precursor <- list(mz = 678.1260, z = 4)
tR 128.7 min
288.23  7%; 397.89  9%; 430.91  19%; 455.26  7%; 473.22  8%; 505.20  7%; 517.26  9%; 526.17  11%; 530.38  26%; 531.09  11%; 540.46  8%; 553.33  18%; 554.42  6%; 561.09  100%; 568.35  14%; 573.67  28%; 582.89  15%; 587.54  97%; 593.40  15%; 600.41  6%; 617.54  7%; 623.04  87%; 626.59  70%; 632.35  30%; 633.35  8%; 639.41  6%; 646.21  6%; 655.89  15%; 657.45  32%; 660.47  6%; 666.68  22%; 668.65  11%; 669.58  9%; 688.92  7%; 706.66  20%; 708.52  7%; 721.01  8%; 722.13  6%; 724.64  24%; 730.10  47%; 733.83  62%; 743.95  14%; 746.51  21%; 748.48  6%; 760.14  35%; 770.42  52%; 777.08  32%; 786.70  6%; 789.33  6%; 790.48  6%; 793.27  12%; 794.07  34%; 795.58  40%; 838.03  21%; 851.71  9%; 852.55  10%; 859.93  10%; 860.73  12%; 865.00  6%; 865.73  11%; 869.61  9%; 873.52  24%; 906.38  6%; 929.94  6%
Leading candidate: (+229.16)-HILPVAMEMLTAPTDAVHPPIAR
Est. probability: 35%
Also possible: none of these, probability 65%
Observed mass: 2708.475 Da
Peak annotations:
430.91: b6²⁺ or y8²⁺
553.33: y5
554.42: y5 13C
561.09: b8²⁺
587.54: y11²⁺
593.40: b3
623.04: y12²⁺
626.59: b9²⁺
706.66: y20³⁺
724.64: b11-H2O²⁺
730.10: y14²⁺
733.83: b11²⁺
760.14: b12-H2O²⁺
795.58: y15²⁺
859.93: y16²⁺

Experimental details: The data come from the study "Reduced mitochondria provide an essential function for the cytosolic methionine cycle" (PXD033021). Organism(s): Paratrimastix pyriformis. The digestion used trypsin. Spectra from Orbitrap Fusion, fragmentation method CID. Fragment masses are of low resolution, good to about 0.5 m/z.